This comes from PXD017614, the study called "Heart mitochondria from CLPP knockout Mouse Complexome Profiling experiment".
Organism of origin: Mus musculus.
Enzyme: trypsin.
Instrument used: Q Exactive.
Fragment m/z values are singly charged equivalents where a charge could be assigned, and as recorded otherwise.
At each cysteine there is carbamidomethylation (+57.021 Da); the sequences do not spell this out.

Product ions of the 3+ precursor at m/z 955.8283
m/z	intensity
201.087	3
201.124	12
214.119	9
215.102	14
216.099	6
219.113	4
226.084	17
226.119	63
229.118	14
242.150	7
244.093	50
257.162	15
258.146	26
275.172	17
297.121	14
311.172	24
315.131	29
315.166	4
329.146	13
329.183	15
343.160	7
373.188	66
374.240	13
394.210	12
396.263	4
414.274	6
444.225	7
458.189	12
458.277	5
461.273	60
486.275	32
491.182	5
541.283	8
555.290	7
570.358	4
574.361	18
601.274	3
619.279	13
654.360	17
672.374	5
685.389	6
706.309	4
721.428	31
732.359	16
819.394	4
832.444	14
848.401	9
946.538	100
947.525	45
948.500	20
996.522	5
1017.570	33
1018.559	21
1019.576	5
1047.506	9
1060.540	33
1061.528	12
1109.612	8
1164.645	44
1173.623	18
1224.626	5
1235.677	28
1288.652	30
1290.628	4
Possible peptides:
#1 AGLSLKDM[Oxidation]DLIDVNEAFAPQFLSVQK: 0.99
Modifications: oxidation on M8 | Monoisotopic mass: 2864.4630 Da | Precursor mass error: +0.0 ppm | Matched intensity: 78% | Precursor neutral mass: 2864.463 Da
Ions assigned: {"y(8)": 946.538, "PQF internal": 373.188, "PQ internal": 226.119, "y(4)": 461.273, "NE internal": 244.093, "y(10)": 1164.645, "b(10)": 1060.540, "y(9)": 1017.570, "PQFL internal": 486.275, "y(6)": 721.428, "b(12)": 1288.652, "NEA internal": 315.131, "y(11)": 1235.677, "y(2)-NH3": 258.146, "b(4)-H2O": 311.172, "y(5)": 574.361, "b(11)": 1173.623, "NE-H2O internal": 226.084, "y(2)": 275.172, "b(4)": 329.183, "y(2)-H2O": 257.162, "NEA-H2O internal": 297.121, "DV internal": 215.102, "DL internal": 229.118, "DVN internal": 329.146, "y(3)": 374.240, "LS internal": 201.124, "DVNE internal": 458.189, "VN internal": 214.119, "FAPQ internal": 444.225, "VNE internal": 343.160, "b(3)": 242.150, "b(7)": 685.389, "NE-CO internal": 216.099, "DM[Oxidation]DL internal": 491.182, "PQFLSV internal": 672.374, "AF internal": 219.113, "b(6)": 570.358, "SVQ internal": 315.166, "EA internal": 201.087}